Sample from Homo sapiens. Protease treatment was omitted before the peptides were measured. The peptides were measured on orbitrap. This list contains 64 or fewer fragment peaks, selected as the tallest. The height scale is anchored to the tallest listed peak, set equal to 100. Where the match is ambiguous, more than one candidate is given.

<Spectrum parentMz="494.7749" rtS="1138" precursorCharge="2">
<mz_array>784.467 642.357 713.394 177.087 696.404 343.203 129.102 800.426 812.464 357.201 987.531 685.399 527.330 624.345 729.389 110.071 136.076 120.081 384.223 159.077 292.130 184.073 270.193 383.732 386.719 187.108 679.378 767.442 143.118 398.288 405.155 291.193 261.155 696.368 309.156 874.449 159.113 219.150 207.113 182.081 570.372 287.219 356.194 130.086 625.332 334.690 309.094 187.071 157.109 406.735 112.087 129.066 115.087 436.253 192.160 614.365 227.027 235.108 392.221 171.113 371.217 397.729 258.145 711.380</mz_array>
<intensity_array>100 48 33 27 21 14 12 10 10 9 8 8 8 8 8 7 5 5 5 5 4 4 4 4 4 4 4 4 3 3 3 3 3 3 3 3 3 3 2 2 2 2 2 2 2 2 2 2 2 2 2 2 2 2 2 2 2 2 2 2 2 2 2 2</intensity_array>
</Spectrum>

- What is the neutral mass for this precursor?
  987.535 Da, the result of (m/z minus 1.00728) times 2.

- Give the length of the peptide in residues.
  Length: 9 residues.

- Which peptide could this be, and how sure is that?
  RLKEDAVSA
Reliability: high, 99%

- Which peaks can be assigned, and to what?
  177.087: y2
270.193: b2
398.288: b3
527.330: b4
642.357: b5
713.394: b6
357.201: b6²⁺
812.464: b7
406.735: b7²⁺
159.077: y2-H2O
258.145: y3-H2O
624.345: b5-H2O
625.332: b5-NH3
696.368: b6-NH3
397.729: b7-H2O²⁺
614.365: a5
685.399: a6
784.467: a7
112.087: R-NH3 immonium

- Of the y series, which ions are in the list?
  y2.

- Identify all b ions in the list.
  b2, b3, b4, b5, b6 and b7.

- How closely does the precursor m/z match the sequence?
  With a calculated m/z of 494.7747, the error comes to +0.3 ppm.